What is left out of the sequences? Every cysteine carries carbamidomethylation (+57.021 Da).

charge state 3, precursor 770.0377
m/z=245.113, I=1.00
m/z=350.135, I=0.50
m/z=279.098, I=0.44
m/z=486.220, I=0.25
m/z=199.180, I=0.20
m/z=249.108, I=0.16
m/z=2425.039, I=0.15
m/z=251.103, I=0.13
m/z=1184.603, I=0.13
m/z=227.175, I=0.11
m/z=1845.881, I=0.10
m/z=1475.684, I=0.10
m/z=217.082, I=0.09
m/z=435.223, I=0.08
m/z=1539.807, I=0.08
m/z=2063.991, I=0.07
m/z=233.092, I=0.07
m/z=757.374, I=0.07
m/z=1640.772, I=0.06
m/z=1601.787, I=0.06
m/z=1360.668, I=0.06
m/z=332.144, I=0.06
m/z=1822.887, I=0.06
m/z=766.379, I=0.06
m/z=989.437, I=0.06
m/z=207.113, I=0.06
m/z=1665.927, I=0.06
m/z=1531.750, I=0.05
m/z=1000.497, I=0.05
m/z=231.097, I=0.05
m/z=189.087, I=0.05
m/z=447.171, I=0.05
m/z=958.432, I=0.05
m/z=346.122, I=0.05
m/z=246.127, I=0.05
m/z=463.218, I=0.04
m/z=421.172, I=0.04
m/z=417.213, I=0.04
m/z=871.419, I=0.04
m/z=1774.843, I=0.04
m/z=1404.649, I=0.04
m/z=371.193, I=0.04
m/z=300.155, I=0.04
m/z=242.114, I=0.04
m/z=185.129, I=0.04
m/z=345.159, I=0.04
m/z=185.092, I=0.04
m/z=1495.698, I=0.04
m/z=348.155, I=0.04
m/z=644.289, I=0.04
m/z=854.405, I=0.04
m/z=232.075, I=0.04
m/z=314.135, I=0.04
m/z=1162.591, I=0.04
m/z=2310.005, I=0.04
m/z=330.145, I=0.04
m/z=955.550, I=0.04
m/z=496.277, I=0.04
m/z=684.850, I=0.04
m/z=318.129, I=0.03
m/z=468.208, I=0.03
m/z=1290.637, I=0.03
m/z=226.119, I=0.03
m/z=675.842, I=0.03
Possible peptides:
* YDAIACLKNLQM[+15.9949]KEQPGSPE: 99%
PTMs: oxidation on M12 | Formula: C98H158N26O34S2 | Calculated monoisotopic mass: 2307.0875 Da | Precursor mass error: +1.6 ppm | Share of listed intensity explained: 56% | Bonds covered: 9 of 19 | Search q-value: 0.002 | Neutral mass: 2307.091 Da | Termini: one end was not made by the enzyme
Labelled peaks: 185.092 is internal SP, 185.129 is internal AI, 226.119 is internal QP, 232.075 is internal AC, 242.114 is internal PGS, 245.113 is y2, 251.103 is a2, 279.098 is b2, 300.155 is internal DAI, 314.135 is y3-H2O, 332.144 is y3, 345.159 is internal IAC, 350.135 is b3, 371.193 is internal DAIA, 435.223 is a4, 463.218 is b4, 468.208 is y5-H2O, 486.220 is y5, 871.419 is y8, 1162.591 is b10, 1774.843 is y15, 1822.887 is b15, 1845.881 is y16, 2063.991 is b18

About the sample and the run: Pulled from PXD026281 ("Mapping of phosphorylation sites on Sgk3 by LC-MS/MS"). The specimen is from Homo sapiens. The sample: strain: HEK 293T cells (expression host); material: purified recombinant Sgk3 protein; extract: GluC digest. Proteins were digested with Glu-C. MS/MS acquired on Q Exactive. Fragment peaks have been charge-reduced to 1+ wherever their charge could be determined.